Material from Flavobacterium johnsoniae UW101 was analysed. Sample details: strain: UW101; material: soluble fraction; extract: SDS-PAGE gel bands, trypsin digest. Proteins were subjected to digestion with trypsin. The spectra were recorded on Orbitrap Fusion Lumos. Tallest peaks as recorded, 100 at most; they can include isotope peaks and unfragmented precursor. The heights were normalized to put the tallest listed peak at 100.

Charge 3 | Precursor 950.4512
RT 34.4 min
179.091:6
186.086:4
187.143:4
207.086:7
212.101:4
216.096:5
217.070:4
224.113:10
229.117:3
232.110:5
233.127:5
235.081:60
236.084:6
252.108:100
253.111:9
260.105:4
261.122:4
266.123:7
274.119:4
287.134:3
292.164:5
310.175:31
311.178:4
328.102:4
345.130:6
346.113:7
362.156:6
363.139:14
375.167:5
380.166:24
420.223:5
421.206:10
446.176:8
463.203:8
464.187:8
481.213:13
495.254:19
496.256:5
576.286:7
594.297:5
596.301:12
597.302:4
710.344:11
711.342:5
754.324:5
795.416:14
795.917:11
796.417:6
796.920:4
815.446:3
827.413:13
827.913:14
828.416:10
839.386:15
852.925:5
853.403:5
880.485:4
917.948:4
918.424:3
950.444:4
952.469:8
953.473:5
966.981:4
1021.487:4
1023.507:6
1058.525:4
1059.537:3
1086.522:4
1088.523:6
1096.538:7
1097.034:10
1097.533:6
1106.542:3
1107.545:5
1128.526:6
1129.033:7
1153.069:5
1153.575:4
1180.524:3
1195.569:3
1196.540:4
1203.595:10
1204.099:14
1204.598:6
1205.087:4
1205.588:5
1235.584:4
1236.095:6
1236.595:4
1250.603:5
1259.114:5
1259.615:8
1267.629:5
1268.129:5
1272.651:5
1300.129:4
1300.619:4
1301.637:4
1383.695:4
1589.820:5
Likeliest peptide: NHQTIC[+57.0215]VVEDIRDVM[+15.9949]AIENTGQYK
Certainty: 99%
Not ruled out: nothing close
Mods: carbamidomethylation on C6 and oxidation on M15
Formula: C119H193N35O42S2
Error: -5.8 ppm
Matched intensity: 76%
Bonds covered: 13 of 23
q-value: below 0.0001
From protein: Recombination protein RecR (recR, A5FN24)
Location: 79-102
Neutral mass: 2848.332 Da
Residues the ladder does not order: N1-H2, E9-D10, I11-M15, A16-I17, G21-Q22, Y23-K24
Ions assigned: 252.11 b2, 235.08 b2-NH3, 310.18 y2, 380.17 b3, 495.25 y4, 839.39 y7, 1204.10 y21-CH4SO^2+ isotope, 827.91 y14^2+ isotope, 795.42 y14-CH4SO^2+, 363.14 b3-NH3, 827.41 y14^2+, 481.21 b4, 596.30 y5, 795.92 y14-CH4SO^2+ isotope, 710.34 y6, 224.11 a2, 1203.60 y21-CH4SO^2+, 828.42 y14^2+ 2nd isotope, 421.21 y3-NH3, 1097.03 y19-CH4SO^2+ isotope, 253.11 b2 isotope, 464.19 b4-NH3, 463.20 b4-H2O, 952.47 b8, 266.12 internal HQ, 576.29 b5-H2O, 1096.54 y19-CH4SO^2+, 1129.03 y19^2+ isotope, 1236.10 y21^2+ isotope, 362.16 b3-H2O, 1204.60 y21-CH4SO^2+ 2nd isotope, 796.42 y14-CH4SO^2+ 2nd isotope, 1128.53 y19^2+, 236.08 b2-NH3 isotope, 1023.51 y9, 1097.53 y19-CH4SO^2+ 2nd isotope, 1589.82 y14-CH4SO, 375.17 internal TIC[+57.0215], 292.16 y2-H2O, 953.47 b8 isotope, 754.32 b6, 420.22 y3-H2O, 496.26 y4 isotope, 232.11 internal C[+57.0215]V-CO, 711.34 y6 isotope, 594.30 b5, 216.10 internal NT, 274.12 internal IC[+57.0215], 260.11 internal C[+57.0215]V, 186.09 internal GQ, 1236.60 y21^2+ 2nd isotope, 1196.54 b10, 796.92 y14-CH4SO^2+ 3rd isotope, 1235.58 y21^2+, 597.30 y5 isotope, 311.18 y2 isotope, 229.12 internal VE, 287.13 internal TGQ, 1106.54 y10-CH4SO